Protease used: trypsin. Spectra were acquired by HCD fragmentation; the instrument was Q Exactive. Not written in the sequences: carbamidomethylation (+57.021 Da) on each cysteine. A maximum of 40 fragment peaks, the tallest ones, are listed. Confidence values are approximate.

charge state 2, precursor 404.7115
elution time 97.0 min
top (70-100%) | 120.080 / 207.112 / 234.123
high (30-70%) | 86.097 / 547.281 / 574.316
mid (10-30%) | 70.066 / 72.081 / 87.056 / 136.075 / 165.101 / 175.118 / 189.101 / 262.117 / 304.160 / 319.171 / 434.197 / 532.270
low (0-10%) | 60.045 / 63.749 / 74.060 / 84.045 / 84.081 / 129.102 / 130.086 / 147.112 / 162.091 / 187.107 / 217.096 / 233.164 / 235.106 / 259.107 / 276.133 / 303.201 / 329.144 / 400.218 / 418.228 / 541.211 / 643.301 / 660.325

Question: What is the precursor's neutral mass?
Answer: M = (m/z − 1.00728) × 2 = 807.408 Da.

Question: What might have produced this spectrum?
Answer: SFGVDGVK
How sure: 99%

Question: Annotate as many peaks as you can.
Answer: 120.080 (F immonium), 207.112 (a2+), 574.316 (y6+), 72.081 (V immonium), 129.102 (y1-H2O+), 235.106 (b2+), 84.081 (K-NH3 immonium), 303.201 (y3+), 147.112 (y1+), 60.045 (a1+), 329.144 (GVDG internal), 400.218 (y4-H2O+), 418.228 (y4+), 217.096 (b2-H2O+), 130.086 (y1-NH3+)

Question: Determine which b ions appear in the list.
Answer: b2.

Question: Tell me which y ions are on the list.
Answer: y1, y3, y4 and y6.